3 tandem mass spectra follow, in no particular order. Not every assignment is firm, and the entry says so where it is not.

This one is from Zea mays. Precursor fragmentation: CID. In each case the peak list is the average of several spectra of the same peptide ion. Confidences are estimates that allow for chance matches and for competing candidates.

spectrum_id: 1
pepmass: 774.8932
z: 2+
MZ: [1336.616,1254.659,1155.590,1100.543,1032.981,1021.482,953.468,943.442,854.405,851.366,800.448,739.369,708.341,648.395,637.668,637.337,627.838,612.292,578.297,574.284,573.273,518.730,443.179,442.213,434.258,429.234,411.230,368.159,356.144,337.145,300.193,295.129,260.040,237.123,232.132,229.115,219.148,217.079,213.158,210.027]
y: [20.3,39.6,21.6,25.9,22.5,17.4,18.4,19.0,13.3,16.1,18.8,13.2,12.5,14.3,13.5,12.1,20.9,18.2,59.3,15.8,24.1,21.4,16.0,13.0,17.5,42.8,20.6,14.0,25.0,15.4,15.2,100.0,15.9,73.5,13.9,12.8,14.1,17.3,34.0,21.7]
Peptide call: LVSEVGKSPEEVFE
Conf.: high, 99%
Molecular formula: C69H109N15O25 | Order taken from the database: L1-V2, G6-S8, P9-E11, F13-E14
Fragment ions:
- b2, 213.158
- internal SE, 217.079
- internal EV, 229.115
- y2, 295.129
- b3, 300.193
- internal PEE, 356.144
- b4, 429.234
- internal SPEE, 443.179
- b11(2+), 578.297
- b12(2+), 627.838
- b8, 800.448
- y9, 1021.482
- b11, 1155.590
- b12, 1254.659
- y12, 1336.616

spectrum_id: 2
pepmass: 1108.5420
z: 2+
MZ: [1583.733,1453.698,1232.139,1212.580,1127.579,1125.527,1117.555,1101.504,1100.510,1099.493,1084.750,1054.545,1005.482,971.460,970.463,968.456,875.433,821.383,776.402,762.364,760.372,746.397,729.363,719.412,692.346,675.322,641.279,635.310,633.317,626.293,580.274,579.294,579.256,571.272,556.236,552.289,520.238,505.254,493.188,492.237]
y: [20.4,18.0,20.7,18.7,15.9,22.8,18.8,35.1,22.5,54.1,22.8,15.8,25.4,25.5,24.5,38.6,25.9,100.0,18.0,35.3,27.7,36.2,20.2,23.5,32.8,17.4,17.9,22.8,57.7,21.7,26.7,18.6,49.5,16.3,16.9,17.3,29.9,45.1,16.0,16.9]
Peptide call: LYIDQIEELMFELSMWR
Conf.: high, 99%
Molecular formula: C102H154N22O29S2 | Order taken from the database: L1-Y2, I3-D4, M15-R17
Fragment ions:
- y3, 492.237
- b4, 505.254
- internal YIDQ, 520.238
- y4, 579.256
- b5, 633.317
- y5-17, 675.322
- y5, 692.346
- b6-17, 729.363
- b6, 746.397
- y6, 821.383
- b7, 875.433
- y7, 968.456
- y15(2+), 970.463
- y8, 1099.493
- b9-17, 1100.510
- b9, 1117.555
- y9, 1212.580
- y12, 1583.733

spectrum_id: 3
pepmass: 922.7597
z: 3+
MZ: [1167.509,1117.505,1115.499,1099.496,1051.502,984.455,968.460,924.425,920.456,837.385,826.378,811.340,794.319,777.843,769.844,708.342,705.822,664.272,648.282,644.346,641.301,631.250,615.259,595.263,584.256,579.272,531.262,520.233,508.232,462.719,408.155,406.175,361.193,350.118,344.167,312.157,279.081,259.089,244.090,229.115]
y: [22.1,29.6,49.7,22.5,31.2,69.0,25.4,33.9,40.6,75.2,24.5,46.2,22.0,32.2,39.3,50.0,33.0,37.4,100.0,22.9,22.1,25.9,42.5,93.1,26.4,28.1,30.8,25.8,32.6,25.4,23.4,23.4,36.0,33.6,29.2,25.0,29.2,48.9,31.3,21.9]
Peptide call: M(ox)MAANLYIDQIEELMFELSM(ox)WR
Conf.: medium, 65%
Other contenders: MM(ox)AANLYIDQIEELMFELSM(ox)WR [very low, 35%]
Fragment ions (top candidate):
- internal ID, 229.115
- internal DQ, 244.090
- internal EE, 259.089
- b2, 279.081
- y2-17, 344.167
- b3, 350.118
- y2, 361.193
- internal MFE, 408.155
- y3, 508.232
- internal YIDQ, 520.233
- y4-64, 531.262
- y4, 595.263
- b6-17, 631.250
- y5-64, 644.346
- b6, 648.282
- y5, 708.342
- b7-17, 794.319
- b7, 811.340
- y6, 837.385
- y7-64, 920.456
- b8, 924.425
- y7, 984.455
- y8-64, 1051.502
- y8, 1115.499
- b10, 1167.509